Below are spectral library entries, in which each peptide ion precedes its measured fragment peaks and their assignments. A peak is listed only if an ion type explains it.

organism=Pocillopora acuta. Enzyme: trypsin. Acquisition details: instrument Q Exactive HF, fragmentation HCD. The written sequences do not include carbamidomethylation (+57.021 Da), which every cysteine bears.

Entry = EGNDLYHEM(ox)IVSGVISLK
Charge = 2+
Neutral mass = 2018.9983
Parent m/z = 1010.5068
m/z;Int.;assignment
147.113;54.5;y1
201.123;33.6;int IS
229.118;37.7;int DL
260.197;39.8;y2
347.229;81.0;y3
398.129;30.2;b4-H2O
416.142;18.6;b4
460.314;41.2;y4
664.868;26.4;y12^2
703.438;37.2;y7
731.315;20.7;b13^2
802.504;25.3;y8
958.392;29.3;b8
978.509;100.0;precursor-CH4SO^2
1001.504;67.3;precursor-H2O^2
1191.674;23.1;y11
1299.572;16.9;b11-H2O
1317.582;25.7;b11
1328.727;31.4;y12
1427.795;21.8;y13-CH4SO
1496.705;18.3;b14-CH4SO
1560.707;24.8;b14
Certainty: 99%

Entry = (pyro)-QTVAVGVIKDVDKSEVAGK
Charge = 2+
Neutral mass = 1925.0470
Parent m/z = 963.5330
m/z;Int.;assignment
147.113;21.6;y1
201.123;13.4;int TV
204.135;17.1;y2
275.171;34.0;y3
294.145;20.9;b3-H2O
312.155;36.0;b3
355.199;16.4;a4
374.240;16.5;y4
383.192;100.0;b4
482.262;37.6;b5
539.281;63.5;b6
590.318;14.2;y6
638.353;22.2;b7
718.417;24.1;y7
722.904;17.3;y14^2
899.503;17.9;y18-NH3^2
932.508;19.0;y9
955.020;21.7;precursor-NH3^2
1047.534;39.0;y10
1175.626;35.6;y11
1288.716;38.9;y12
1444.800;47.3;y14
Certainty: 99%

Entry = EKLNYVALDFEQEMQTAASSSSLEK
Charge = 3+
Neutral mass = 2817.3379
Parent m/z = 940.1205
m/z;Int.;assignment
240.098;11.6;int EQ-H2O
240.133;12.2;b2-H2O
258.109;20.5;int EQ
258.146;12.5;b2
260.106;10.4;int MQ
276.157;9.8;y2
476.273;12.7;y4
545.773;9.6;y11-H2O^2
563.303;16.6;y5
650.336;27.1;y6
729.396;14.4;b6-H2O
737.367;58.2;y7
747.408;21.2;b6
790.384;11.3;b13^2
808.404;86.4;y8
818.443;14.5;b7
879.441;79.9;y9
913.513;10.8;b8-H2O
931.529;20.3;b8
962.474;12.7;y10-H2O
980.489;100.0;y10
1046.550;28.0;b9
1090.540;13.7;y11-H2O
1091.522;34.4;y11-NH3
1108.550;50.8;y11
1193.616;11.2;b10
1239.589;37.9;y12
1322.665;19.6;b11
1368.629;21.1;y13
1579.760;10.8;b13
Certainty: 99%

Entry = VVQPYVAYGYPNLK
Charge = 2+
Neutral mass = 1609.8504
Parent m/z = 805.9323
m/z;Int.;assignment
129.102;88.0;y1-H2O
136.076;95.2;imm. Y
147.113;30.2;y1
171.149;71.5;a2
199.144;49.4;b2
327.202;33.8;b3
360.192;25.7;int PYV
471.294;100.0;y4
691.380;45.9;y6
854.445;48.2;y7
925.478;64.7;y8
1024.551;29.2;y9
1284.664;88.1;y11
Certainty: 99%

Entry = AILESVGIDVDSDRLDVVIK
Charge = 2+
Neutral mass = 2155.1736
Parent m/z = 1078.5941
m/z;Int.;assignment
157.133;24.0;a2
185.128;44.4;b2
243.134;24.4;int LE
260.197;36.3;y2
298.212;30.4;b3
312.155;12.3;int LES-H2O
330.166;14.9;int LES
359.264;16.5;y3
427.256;16.5;b4
458.333;22.2;y4
496.275;19.0;b5-H2O
514.288;14.1;b5
595.344;13.4;b6-H2O
670.379;11.5;b7
772.419;10.6;y14^2
842.548;21.1;y7
865.473;14.5;y16^2
986.534;18.7;y18^2
1044.606;31.4;y9
1159.634;17.8;y10
1258.700;32.8;y11
1373.727;51.3;y12
1470.734;8.9;b14
1486.808;18.7;y13
1525.819;8.8;y14-H2O
1526.820;9.6;y14-NH3
1543.835;100.0;y14
1642.904;23.0;y15
1698.860;25.8;b16
1729.937;32.6;y16
1797.938;12.4;b17
1858.988;15.4;y17
1897.002;23.2;b18
Certainty: 99%